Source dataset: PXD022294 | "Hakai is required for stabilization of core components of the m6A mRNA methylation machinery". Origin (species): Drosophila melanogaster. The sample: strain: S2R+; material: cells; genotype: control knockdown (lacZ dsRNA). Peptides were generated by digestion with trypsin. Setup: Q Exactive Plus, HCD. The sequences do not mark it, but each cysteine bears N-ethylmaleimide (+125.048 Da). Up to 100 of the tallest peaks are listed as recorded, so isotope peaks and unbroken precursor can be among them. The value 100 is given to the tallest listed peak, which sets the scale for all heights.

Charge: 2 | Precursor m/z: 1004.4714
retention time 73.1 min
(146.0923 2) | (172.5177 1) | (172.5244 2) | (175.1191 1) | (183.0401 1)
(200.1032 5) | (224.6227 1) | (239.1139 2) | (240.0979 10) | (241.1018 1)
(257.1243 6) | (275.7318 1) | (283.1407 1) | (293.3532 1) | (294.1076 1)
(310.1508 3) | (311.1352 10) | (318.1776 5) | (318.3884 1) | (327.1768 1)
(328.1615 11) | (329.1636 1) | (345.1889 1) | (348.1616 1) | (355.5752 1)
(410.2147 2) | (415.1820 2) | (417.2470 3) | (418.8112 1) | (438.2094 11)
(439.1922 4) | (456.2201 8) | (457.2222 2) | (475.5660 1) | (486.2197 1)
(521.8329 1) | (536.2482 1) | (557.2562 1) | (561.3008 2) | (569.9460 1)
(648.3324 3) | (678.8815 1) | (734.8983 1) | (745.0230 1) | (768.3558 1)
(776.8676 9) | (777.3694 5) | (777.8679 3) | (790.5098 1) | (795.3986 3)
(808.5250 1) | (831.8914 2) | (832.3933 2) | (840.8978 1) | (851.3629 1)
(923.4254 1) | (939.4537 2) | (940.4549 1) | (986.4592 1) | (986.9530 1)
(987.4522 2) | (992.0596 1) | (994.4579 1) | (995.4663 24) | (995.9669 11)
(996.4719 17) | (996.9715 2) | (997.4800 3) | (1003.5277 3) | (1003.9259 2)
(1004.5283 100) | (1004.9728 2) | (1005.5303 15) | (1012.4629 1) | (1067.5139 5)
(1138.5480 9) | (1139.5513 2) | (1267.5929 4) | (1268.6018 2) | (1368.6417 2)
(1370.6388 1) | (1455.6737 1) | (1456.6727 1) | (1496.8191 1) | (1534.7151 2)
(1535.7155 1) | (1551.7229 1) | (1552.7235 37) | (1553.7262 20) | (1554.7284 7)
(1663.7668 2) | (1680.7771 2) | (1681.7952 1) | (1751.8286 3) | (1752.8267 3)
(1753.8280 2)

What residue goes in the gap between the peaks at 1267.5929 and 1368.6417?
Measured gap 101.0488 versus residue mass 101.0477: a match to threonine (T).

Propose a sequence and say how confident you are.
QQAQPSTEAAGGSFSGSVGNK, very high, 99%

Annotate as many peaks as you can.
200.1032 QA internal; 239.1139 b2-H2O; 240.0979 b2-NH3; 241.1018 b2-NH3 iso1; 257.1243 b2; 310.1508 b3-H2O; 311.1352 b3-NH3; 318.1776 y3; 328.1615 b3; 329.1636 b3 iso1; 415.1820 PSTE internal; 417.2470 y4; 438.2094 b4-H2O; 439.1922 b4-NH3; 456.2201 b4; 457.2222 b4 iso1; 486.2197 PSTEA internal; 536.2482 b5-NH3; 557.2562 PSTEAA internal; 561.3008 y6; 648.3324 y7; 768.3558 y17-NH3 2+; 776.8676 y17 2+; 777.3694 y17 2+ iso1; 777.8679 y17 2+ iso2; 795.3986 y8; 831.8914 y18-H2O 2+; 832.3933 y18-H2O 2+ iso1; 840.8978 y18 2+; 923.4254 b9-H2O; 939.4537 y10; 940.4549 y10 iso1; 994.4579 b10-H2O; 995.4663 prec-H2O 2+; 995.9669 prec-H2O 2+ iso1; 996.4719 prec-H2O 2+ iso2; 996.9715 prec-H2O 2+ iso3; 1012.4629 b10; 1067.5139 y12; 1138.5480 y13; 1139.5513 y13 iso1; 1267.5929 y14; 1268.6018 y14 iso1; 1368.6417 y15; 1455.6737 y16; 1456.6727 y16 iso1; 1534.7151 y17-H2O; 1535.7155 y17-H2O iso1; 1552.7235 y17; 1553.7262 y17 iso1; 1554.7284 y17 iso2; 1663.7668 y18-NH3; 1680.7771 y18; 1751.8286 y19; 1752.8267 y19 iso1; 1753.8280 y19 iso2

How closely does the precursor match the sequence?
Compared with the calculated m/z (1004.4720), the error amounts to -0.6 ppm.

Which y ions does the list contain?
y3, y4, y6, y7, y8, y10, y12, y13, y14, y15, y16, y17, y18 and y19.

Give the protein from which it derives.
Twenty-four, isoform B (tyf, Q9W4M7), residues 414 to 434; number of other genes with the same peptide: 1.